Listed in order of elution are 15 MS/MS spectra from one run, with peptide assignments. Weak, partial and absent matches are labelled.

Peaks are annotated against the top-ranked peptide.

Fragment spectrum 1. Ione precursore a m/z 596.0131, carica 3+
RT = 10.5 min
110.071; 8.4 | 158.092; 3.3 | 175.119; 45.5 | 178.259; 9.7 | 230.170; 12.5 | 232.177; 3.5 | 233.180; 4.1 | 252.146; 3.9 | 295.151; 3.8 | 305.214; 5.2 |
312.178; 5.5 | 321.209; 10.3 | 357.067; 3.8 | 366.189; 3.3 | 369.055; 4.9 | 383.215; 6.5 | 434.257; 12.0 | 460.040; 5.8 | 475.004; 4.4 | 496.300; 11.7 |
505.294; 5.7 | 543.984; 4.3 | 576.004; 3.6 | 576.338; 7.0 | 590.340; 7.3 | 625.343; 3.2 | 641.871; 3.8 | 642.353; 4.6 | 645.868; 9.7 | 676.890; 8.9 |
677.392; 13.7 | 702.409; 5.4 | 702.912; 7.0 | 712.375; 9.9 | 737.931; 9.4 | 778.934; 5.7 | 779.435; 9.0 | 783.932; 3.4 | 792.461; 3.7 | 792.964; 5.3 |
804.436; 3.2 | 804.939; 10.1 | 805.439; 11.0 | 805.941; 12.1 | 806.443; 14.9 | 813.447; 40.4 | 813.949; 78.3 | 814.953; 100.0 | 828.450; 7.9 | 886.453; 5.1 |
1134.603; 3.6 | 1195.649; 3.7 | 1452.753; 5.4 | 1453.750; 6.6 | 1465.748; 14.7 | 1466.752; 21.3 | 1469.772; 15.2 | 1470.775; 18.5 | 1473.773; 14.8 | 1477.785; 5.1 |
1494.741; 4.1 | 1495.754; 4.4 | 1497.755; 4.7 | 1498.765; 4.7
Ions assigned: 175.119 = y1; 312.178 = y2; 383.215 = y3; 496.300 = y4; 625.343 = y5; 712.375 = y6; 676.890 = y9++; 434.257 = b1; 505.294 = b2; 642.353 = b3; 645.868 = b6++; 702.409 = b7++; 737.931 = b8++; 158.092 = y1-NH3; 295.151 = y2-NH3; 366.189 = y3-NH3; 590.340 = precursor-NH3+++; 110.071 = Imm-H; 305.214 = tag ion; 677.392 = y9++ iso1; 702.912 = b7++ iso1
Sequence: [TMTpro]-EAHK[TMTpro]SEIAHR
Match confidence: high

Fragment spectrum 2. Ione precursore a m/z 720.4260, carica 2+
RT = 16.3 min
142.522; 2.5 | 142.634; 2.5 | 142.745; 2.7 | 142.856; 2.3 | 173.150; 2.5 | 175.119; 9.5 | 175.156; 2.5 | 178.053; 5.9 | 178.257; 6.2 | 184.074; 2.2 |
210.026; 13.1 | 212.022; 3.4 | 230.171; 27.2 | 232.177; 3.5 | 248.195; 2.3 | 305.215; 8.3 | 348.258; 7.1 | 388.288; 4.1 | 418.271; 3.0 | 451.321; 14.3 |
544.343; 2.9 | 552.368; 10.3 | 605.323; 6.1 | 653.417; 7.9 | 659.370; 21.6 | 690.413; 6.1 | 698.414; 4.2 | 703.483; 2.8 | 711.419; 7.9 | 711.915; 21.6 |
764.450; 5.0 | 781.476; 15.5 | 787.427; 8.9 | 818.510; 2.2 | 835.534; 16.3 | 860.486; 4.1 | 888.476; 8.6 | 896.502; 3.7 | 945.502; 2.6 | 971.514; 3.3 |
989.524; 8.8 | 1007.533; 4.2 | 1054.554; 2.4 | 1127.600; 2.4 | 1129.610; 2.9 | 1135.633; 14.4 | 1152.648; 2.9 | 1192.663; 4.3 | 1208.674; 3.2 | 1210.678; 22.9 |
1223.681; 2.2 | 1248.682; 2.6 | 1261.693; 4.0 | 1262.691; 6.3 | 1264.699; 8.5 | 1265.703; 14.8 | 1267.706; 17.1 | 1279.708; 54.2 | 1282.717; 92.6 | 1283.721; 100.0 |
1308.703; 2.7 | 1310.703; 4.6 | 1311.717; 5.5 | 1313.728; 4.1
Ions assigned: 175.119 = y1; 835.534 = y4; 418.271 = y4++; 605.323 = b3; 1152.648 = b5; 703.483 = y3-NH3; 818.510 = y4-NH3; 1135.633 = b5-NH3; 711.419 = precursor-H2O++; 711.915 = precursor-NH3++; 305.215 = tag ion
Sequence: [TMTpro]-GQDDK[TMTpro]IR
Match confidence: fairly high

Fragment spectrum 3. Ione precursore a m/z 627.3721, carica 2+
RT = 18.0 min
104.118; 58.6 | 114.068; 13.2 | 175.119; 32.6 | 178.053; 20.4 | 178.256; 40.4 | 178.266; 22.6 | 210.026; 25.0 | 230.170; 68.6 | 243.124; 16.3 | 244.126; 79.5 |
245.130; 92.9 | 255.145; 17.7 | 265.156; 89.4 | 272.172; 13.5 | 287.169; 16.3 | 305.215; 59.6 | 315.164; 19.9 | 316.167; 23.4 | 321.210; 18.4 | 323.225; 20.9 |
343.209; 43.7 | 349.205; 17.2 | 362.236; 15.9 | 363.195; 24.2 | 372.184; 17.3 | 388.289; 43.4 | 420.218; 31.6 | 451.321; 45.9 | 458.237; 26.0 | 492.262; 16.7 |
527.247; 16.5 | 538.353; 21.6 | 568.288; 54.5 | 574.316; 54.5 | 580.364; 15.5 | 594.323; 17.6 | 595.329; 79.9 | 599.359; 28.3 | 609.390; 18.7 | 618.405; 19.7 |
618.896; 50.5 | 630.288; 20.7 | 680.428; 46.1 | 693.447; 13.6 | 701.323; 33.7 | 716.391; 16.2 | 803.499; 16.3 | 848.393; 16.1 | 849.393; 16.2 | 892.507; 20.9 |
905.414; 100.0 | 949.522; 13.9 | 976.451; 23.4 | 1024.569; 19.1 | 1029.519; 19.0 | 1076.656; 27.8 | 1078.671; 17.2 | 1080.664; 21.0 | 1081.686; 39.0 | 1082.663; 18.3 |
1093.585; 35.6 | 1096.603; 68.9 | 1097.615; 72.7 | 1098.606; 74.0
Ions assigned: 451.321 = y1; 538.353 = y2; 609.390 = y3; 680.428 = y4; 892.507 = y6; 362.236 = b1; 574.316 = b3; 716.391 = b5; 305.215 = tag ion
Sequence: [TMTpro]-GPDAASK[TMTpro]
Match confidence: fairly high

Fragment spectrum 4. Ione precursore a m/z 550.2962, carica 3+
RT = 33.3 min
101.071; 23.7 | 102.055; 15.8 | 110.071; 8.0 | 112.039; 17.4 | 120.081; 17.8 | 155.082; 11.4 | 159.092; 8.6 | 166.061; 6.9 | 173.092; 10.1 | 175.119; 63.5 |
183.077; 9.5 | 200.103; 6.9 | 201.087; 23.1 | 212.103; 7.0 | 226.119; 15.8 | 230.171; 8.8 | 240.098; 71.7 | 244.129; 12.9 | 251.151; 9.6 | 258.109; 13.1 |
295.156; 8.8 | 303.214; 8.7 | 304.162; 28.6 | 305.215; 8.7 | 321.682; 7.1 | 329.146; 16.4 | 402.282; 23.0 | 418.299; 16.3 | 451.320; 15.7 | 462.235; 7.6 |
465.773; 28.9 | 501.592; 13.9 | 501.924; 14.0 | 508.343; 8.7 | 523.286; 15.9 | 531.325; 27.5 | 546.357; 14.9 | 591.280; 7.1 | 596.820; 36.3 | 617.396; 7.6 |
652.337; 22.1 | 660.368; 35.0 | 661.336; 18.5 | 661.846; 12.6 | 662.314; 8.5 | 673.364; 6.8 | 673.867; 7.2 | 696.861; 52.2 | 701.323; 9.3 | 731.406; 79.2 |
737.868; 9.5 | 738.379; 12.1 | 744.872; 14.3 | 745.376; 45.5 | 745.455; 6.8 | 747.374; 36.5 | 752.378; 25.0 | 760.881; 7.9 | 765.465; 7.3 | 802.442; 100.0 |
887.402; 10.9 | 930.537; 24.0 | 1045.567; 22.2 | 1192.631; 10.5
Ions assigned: 175.119 = y1; 304.162 = y2; 295.156 = y4++; 418.299 = b1; 546.357 = b2; 617.396 = b3; 745.455 = b4; 673.364 = b8++; 701.323 = y5-NH3; 887.402 = y6-NH3; 101.071 = Imm-Q; 102.055 = Imm-E; 159.092 = Imm-W; 305.215 = tag ion; 673.867 = b8++ iso1
Sequence: [TMTpro]-LQAQWEREER
Match confidence: fairly high

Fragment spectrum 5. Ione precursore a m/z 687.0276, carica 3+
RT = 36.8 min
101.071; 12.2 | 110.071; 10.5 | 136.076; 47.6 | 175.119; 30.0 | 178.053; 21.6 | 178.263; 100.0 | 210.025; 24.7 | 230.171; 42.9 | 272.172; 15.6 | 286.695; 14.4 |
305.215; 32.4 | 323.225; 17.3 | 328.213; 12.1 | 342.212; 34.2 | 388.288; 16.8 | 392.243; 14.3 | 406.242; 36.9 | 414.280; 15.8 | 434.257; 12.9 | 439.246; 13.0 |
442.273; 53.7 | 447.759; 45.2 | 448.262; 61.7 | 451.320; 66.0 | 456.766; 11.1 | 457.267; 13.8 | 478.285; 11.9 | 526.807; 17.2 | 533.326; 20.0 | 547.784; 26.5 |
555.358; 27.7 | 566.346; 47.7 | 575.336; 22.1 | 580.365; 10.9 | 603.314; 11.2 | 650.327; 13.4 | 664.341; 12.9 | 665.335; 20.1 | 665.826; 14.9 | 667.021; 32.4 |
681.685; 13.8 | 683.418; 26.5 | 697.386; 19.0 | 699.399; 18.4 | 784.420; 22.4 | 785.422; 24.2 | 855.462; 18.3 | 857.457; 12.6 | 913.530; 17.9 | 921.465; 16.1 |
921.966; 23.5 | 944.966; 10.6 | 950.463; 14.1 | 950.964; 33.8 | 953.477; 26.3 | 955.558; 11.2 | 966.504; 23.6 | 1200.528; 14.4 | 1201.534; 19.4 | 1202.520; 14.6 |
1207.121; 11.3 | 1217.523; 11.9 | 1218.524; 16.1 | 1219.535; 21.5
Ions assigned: 451.320 = y1; 566.346 = y2; 697.386 = y3; 784.420 = y4; 855.462 = y5; 442.273 = b1; 555.358 = b2; 683.418 = b3; 342.212 = b3++; 406.242 = b4++; 456.766 = b5++; 447.759 = b5-H2O++; 414.280 = a1; 101.071 = Imm-Q; 110.071 = Imm-H; 136.076 = Imm-Y; 305.215 = tag ion
Sequence: [TMTpro]-HLQQTYEASMDK[TMTpro]
Match confidence: fairly high

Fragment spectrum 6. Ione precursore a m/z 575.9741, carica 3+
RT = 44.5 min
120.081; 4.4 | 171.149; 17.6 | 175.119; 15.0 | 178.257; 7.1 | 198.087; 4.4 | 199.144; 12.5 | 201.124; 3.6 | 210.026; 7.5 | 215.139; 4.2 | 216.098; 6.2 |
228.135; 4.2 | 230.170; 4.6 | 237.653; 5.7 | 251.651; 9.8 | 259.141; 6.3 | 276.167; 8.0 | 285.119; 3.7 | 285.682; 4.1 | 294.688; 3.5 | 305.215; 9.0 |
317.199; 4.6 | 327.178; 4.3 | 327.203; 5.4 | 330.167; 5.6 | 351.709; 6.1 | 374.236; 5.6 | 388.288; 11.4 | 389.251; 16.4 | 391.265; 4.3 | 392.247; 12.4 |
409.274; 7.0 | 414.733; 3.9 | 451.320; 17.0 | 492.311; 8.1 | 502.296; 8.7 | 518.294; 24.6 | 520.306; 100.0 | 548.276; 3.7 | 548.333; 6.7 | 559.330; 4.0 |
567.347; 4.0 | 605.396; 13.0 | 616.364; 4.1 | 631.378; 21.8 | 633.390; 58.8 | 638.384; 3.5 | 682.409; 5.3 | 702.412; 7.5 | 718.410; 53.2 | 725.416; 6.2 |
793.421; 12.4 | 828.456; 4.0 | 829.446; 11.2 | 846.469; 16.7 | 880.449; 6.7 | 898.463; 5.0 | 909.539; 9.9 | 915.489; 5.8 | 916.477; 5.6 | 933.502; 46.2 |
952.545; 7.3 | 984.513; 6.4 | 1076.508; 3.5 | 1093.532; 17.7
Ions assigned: 175.119 = y1; 276.167 = y2; 389.251 = y3; 518.294 = y4; 631.378 = y5; 718.410 = y6; 846.469 = y7; 933.502 = y8; 1093.532 = y9; 392.247 = b1; 520.306 = b2; 633.390 = b3; 793.421 = b4; 880.449 = b5; 259.141 = y2-NH3; 828.456 = y7-H2O; 829.446 = y7-NH3; 414.733 = y7-H2O++; 915.489 = y8-H2O; 916.477 = y8-NH3; 1076.508 = y9-NH3; 502.296 = b2-H2O; 616.364 = b3-NH3; 492.311 = a2; 605.396 = a3; 198.087 = internal SQ-H2O; 201.124 = internal SL; 215.139 = internal IT; 216.098 = internal SQ; 330.167 = internal SLE; 305.215 = tag ion
Sequence: [TMTpro]-SQLC[Carbamidomethyl]SQSLEITR
Match confidence: high

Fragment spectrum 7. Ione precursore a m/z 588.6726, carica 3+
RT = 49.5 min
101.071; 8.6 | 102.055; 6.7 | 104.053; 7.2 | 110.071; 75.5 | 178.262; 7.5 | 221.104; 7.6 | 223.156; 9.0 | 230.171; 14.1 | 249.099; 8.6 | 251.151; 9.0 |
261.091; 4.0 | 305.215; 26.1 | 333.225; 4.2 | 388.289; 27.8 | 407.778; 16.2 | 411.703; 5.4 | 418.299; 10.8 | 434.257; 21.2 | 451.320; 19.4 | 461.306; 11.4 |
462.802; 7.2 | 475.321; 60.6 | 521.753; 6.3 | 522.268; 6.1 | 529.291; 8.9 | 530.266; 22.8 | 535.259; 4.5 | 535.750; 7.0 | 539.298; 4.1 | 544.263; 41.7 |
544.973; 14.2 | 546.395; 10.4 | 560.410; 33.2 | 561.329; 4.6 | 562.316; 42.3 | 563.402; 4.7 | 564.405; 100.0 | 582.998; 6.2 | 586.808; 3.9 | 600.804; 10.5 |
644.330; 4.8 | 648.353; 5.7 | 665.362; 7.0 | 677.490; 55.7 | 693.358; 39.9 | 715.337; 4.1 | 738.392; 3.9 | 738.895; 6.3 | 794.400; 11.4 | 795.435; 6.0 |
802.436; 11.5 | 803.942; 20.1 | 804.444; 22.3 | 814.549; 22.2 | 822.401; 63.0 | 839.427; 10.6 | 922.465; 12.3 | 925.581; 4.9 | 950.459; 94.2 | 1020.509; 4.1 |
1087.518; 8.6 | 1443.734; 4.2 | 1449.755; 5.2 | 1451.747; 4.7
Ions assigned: 564.405 = y2; 677.490 = y3; 814.549 = y4; 407.778 = y4++; 434.257 = b1; 562.316 = b2; 693.358 = b3; 822.401 = b4; 950.459 = b5; 1087.518 = b6; 544.263 = b6++; 600.804 = b7++; 546.395 = y2-H2O; 925.581 = y5-NH3; 535.259 = b6-H2O++; 535.750 = b6-NH3++; 665.362 = a3; 794.400 = a4; 922.465 = a5; 582.998 = precursor-NH3+++; 223.156 = internal HL-CO; 251.151 = internal HL; 261.091 = internal ME; 101.071 = Imm-Q; 102.055 = Imm-E; 104.053 = Imm-M; 110.071 = Imm-H; 305.215 = tag ion
Sequence: [TMTpro]-EQMEQHLK[TMTpro]L
Match confidence: high

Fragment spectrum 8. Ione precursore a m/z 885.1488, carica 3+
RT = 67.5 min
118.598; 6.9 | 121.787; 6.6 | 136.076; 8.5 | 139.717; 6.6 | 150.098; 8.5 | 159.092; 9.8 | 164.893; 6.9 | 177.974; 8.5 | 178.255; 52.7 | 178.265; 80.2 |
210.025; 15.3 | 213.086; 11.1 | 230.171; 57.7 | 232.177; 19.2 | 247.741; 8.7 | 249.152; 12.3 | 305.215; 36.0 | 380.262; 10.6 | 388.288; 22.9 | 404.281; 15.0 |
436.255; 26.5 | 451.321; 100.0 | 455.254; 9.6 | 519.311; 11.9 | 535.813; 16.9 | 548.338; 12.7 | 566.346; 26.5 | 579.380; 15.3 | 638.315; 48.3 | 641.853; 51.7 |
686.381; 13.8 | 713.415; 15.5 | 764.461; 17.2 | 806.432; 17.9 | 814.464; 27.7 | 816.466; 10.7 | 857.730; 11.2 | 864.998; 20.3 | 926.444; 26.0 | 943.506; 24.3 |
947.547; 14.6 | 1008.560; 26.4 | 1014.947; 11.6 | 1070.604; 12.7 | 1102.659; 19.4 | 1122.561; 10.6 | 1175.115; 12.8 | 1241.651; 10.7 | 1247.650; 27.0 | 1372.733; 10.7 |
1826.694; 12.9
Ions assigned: 451.321 = y1; 566.346 = y2; 713.415 = y3; 814.464 = y4; 943.506 = y5; 1008.560 = y12++; 436.255 = b1; 638.315 = b3; 535.813 = b4++; 641.853 = b6++; 806.432 = b9++; 548.338 = y2-H2O; 305.215 = tag ion
Sequence: [TMTpro]-MSDK[TMTpro]PDLSEVETFDK[TMTpro]
Match confidence: high

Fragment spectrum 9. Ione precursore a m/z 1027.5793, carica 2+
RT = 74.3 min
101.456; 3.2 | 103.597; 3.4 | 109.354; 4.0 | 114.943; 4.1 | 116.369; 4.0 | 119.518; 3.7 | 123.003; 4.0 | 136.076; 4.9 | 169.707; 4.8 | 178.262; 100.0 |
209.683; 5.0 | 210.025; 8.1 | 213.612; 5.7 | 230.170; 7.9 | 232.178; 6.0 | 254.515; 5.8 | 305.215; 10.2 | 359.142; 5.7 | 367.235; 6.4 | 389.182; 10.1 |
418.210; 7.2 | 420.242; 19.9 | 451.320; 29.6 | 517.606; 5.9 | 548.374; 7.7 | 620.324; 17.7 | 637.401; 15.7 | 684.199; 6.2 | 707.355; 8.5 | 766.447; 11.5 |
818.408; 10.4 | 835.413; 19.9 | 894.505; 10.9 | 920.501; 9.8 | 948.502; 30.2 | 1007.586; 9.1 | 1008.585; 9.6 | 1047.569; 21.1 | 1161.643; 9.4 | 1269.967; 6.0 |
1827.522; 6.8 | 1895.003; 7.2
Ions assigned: 451.320 = y1; 637.401 = y2; 766.447 = y3; 894.505 = y4; 1007.586 = y5; 420.242 = b1; 620.324 = b3; 707.355 = b4; 835.413 = b5; 948.502 = b6; 1047.569 = b7; 920.501 = a6; 305.215 = tag ion; 1008.585 = y5 iso1
Sequence: [TMTpro]-DAESQLVLQEWK[TMTpro]
Match confidence: high

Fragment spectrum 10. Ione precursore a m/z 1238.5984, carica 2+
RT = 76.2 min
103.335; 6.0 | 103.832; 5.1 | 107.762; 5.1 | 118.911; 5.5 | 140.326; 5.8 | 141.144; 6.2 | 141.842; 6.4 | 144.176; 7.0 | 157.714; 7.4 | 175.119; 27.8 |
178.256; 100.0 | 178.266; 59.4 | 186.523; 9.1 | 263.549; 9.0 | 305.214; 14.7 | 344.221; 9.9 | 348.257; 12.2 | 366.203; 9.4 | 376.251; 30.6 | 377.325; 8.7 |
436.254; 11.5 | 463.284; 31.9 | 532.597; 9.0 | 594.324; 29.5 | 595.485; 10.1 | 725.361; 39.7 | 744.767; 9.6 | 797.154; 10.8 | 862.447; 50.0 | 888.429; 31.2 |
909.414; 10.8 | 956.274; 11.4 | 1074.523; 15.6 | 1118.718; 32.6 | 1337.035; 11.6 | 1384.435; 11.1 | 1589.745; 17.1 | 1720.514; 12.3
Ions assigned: 175.119 = y1; 862.447 = y8; 1074.523 = y10; 376.251 = b1; 463.284 = b2; 594.324 = b3; 725.361 = b4; 888.429 = b5; 348.257 = a1; 305.214 = tag ion
Sequence: [TMTpro]-ASMMYLENGTPDTAAMALER
Match confidence: fairly high

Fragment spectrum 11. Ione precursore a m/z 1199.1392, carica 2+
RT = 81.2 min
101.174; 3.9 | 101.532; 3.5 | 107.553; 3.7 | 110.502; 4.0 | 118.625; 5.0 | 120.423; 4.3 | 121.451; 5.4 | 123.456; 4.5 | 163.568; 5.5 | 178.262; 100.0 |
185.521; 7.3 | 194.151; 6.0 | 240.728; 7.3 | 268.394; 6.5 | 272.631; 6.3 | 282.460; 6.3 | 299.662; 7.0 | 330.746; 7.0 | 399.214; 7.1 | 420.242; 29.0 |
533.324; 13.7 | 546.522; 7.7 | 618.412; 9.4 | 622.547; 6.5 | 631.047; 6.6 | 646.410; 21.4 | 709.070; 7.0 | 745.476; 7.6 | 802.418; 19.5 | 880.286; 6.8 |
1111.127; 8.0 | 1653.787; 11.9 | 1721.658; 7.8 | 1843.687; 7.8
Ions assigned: 802.418 = y9; 420.242 = b1; 533.324 = b2; 646.410 = b3; 745.476 = b4; 618.412 = a3
Sequence: [TMTpro]-DLLVTGAYEITDQSGGAGGLR
Match confidence: fairly high

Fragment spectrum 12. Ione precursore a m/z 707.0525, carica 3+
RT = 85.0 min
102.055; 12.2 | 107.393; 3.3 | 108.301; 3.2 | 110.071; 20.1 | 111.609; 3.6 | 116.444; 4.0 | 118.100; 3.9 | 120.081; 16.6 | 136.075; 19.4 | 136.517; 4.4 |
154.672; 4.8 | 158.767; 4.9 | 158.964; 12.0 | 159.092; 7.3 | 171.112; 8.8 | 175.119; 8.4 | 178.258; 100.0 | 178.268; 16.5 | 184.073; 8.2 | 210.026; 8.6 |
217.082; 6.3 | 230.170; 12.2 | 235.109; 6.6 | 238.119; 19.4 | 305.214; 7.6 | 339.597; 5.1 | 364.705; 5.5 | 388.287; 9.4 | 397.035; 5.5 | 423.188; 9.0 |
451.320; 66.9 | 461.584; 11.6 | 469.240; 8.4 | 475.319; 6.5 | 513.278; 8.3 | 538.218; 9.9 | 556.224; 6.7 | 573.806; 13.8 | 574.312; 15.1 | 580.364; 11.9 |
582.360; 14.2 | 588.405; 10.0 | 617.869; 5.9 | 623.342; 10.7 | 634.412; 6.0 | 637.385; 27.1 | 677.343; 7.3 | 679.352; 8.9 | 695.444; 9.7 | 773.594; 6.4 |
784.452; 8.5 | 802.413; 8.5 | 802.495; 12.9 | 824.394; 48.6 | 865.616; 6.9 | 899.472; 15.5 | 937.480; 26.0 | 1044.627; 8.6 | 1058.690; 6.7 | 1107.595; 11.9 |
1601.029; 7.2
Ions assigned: 451.320 = y1; 580.364 = y2; 637.385 = y3; 784.452 = y4; 899.472 = y5; 824.394 = b5; 937.480 = b6; 1107.595 = b8; 677.343 = b4-H2O; 102.055 = Imm-E; 120.081 = Imm-F; 305.214 = tag ion
Sequence: [TMTpro]-DSTSELLGLDFGEK[TMTpro]
Match confidence: high

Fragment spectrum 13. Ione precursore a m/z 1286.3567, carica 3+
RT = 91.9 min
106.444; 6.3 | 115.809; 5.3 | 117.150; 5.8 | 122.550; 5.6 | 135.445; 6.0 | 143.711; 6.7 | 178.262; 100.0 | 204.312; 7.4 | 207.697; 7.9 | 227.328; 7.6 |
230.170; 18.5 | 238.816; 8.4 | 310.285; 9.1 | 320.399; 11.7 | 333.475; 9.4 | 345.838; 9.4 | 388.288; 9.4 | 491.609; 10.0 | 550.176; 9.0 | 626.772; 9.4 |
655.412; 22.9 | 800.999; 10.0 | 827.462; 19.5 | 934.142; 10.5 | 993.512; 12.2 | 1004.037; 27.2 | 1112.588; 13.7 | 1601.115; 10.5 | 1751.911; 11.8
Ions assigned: 655.412 = y3; 827.462 = y5; 1112.588 = y8; 1751.911 = y14; 993.512 = b7; 1004.037 = b13++
Sequence: [TMTpro]-ASNTSEVYFDGVK[TMTpro]VPSENVLGEVGDGFK[TMTpro]
Match confidence: low

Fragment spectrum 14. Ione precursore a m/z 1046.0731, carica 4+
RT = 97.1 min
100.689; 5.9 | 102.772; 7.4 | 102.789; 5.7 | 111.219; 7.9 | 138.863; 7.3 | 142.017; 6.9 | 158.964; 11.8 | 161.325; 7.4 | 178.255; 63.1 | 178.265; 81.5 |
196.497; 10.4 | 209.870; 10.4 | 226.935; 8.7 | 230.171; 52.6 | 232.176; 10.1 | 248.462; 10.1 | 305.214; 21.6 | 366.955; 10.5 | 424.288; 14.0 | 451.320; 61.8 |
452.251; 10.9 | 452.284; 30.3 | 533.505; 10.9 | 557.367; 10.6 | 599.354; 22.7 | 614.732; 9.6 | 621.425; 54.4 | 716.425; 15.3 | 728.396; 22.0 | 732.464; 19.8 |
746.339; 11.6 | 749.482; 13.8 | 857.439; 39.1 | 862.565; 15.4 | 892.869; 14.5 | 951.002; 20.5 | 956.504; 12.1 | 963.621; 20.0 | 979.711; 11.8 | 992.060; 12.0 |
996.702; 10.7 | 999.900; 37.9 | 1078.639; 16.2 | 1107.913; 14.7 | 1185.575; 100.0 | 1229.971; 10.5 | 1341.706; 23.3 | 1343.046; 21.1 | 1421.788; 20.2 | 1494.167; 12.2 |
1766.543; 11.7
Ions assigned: 451.320 = y1; 621.425 = y3; 749.482 = y4; 862.565 = y5; 963.621 = y6; 1078.639 = y7; 1421.788 = y10; 992.060 = y12++; 452.284 = b1; 599.354 = b2; 728.396 = b3; 857.439 = b4; 956.504 = b5; 1185.575 = b7; 732.464 = y4-NH3; 424.288 = a1; 716.425 = internal DPAK[TMTpro]; 305.214 = tag ion
Sequence: [TMTpro]-FFEEVNDPAK[TMTpro]NDALEK[TMTpro]VEDDTLQGLK[TMTpro]
Match confidence: high

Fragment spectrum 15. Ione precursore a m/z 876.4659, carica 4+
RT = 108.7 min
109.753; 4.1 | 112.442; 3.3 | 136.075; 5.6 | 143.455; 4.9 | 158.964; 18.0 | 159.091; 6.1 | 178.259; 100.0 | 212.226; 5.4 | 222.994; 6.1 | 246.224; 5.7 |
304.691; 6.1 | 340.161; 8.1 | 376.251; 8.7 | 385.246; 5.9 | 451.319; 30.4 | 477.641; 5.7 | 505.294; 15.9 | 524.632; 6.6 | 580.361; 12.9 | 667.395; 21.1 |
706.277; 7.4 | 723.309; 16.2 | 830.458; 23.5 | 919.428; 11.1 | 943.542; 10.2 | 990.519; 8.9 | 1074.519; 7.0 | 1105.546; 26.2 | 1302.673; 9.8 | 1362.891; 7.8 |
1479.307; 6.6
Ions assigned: 451.319 = y1; 580.361 = y2; 667.395 = y3; 830.458 = y4; 943.542 = y5; 376.251 = b1; 505.294 = b2; 990.519 = b6; 1105.546 = b7; 340.161 = internal PQN; 136.075 = Imm-Y; 159.091 = Imm-W
Sequence: [TMTpro]-AEWADIDPVPQNDGPNPVVQIIYSEK[TMTpro]
Match confidence: fairly high

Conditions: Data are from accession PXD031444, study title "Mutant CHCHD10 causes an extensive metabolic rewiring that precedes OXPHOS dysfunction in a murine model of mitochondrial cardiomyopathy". The sample was obtained from Mus musculus. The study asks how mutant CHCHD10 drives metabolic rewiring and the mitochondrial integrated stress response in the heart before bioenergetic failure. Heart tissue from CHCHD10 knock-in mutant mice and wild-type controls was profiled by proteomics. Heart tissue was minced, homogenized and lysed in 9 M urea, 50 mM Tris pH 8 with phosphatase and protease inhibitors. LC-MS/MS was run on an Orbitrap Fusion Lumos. Sample details: material: heart. Proteins were subjected to digestion with trypsin. Fragmentation by HCD; spectra measured on Orbitrap Fusion Lumos.